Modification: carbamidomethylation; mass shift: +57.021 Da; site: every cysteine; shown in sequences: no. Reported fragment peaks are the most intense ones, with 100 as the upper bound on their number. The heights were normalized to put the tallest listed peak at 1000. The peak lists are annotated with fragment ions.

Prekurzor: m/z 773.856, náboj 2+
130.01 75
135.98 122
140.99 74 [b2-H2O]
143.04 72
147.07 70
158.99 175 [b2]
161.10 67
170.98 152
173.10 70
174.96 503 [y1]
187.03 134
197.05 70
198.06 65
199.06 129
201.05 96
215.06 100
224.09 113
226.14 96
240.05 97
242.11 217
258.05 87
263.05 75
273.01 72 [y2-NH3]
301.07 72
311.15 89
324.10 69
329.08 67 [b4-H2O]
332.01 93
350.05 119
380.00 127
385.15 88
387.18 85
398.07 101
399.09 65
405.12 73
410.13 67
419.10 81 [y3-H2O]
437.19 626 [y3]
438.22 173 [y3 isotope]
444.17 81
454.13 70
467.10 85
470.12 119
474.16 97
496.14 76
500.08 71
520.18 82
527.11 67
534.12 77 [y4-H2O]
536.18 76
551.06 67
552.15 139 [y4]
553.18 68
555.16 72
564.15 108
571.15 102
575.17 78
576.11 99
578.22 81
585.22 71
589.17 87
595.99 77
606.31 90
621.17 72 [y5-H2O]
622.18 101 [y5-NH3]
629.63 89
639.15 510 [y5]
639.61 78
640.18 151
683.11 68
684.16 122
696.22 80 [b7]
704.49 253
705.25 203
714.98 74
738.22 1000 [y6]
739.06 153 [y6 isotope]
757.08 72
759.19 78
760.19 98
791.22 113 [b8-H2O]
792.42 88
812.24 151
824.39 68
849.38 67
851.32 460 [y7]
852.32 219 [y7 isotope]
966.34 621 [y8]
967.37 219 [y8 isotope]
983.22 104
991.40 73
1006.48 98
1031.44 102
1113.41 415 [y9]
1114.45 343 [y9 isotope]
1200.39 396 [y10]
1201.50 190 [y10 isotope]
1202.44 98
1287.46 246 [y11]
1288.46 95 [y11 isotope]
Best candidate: ASTSSFDIVSDFDR (very strong, 99%)
Modified residues: none | Share of listed intensity explained: 51% | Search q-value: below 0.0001 | Protein match: Nucleotide-binding protein Tery_2743 (Tery_2743, Q110Z7) | Protein positions: 2-15

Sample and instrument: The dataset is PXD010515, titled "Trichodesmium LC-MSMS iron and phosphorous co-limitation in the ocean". Sample from Trichodesmium erythraeum IMS101. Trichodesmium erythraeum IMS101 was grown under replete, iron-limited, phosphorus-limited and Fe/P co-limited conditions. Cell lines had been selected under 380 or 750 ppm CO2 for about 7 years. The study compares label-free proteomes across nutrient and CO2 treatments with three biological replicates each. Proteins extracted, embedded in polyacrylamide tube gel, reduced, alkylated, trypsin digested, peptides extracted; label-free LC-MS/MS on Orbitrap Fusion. Digestion: trypsin. The data come from Orbitrap Fusion. Fragment m/z values are accurate only to about 0.5.